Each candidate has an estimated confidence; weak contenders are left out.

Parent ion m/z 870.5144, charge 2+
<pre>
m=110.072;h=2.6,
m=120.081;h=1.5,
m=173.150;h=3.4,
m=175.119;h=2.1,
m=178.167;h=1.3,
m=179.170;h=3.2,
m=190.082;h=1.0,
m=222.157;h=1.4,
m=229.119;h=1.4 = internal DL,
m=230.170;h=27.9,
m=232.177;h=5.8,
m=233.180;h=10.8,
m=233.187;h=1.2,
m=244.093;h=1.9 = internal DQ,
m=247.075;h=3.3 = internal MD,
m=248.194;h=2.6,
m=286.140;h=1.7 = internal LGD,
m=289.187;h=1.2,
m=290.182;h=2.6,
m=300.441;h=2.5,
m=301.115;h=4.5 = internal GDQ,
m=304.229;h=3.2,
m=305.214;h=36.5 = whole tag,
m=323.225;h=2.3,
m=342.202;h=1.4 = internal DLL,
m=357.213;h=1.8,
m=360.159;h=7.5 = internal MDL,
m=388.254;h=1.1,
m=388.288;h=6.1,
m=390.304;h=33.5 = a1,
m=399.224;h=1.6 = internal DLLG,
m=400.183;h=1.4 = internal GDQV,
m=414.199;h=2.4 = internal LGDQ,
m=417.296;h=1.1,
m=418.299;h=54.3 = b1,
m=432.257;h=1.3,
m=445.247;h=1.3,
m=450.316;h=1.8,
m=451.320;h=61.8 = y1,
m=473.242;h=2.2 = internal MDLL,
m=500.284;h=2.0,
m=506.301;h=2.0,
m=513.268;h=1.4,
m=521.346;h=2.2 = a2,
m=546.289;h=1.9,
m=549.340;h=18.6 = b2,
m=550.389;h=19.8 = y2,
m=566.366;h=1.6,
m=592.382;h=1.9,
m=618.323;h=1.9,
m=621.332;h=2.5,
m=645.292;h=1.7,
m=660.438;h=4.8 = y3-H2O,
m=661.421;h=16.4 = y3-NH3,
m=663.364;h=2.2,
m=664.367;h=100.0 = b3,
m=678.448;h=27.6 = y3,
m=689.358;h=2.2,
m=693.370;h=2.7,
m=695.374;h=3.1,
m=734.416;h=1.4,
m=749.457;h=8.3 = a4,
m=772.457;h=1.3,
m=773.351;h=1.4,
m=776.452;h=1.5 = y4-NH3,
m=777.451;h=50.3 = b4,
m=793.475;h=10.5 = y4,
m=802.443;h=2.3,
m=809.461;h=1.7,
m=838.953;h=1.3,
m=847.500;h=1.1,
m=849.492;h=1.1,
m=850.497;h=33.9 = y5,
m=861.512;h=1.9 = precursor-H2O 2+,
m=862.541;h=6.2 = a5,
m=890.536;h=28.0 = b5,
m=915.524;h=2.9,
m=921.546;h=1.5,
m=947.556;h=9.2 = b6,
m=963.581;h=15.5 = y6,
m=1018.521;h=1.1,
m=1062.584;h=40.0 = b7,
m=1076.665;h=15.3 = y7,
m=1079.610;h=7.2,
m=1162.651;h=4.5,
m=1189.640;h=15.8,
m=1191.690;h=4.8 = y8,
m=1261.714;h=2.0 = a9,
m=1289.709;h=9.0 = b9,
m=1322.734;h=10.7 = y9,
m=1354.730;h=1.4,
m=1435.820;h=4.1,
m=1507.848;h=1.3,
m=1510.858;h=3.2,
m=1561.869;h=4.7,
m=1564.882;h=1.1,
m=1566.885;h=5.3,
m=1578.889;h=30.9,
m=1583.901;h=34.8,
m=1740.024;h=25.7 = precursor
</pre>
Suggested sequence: [TMTpro]-IMDLLGDQVK[TMTpro] [99%]
Molecular formula: C65[13C]14H136N14[15N]4O22S
Matched intensity: 73%
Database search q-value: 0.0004
Protein's organism: Homo sapiens
Precursor neutral mass: 1739.014 Da

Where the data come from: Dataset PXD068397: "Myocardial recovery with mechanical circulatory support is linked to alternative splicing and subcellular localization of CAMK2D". Sample source (organism): Homo sapiens. The peptides result from digestion with trypsin. What were the spectra measured on? Q Exactive HF-X. Note that fragments of known charge are reported as if singly charged.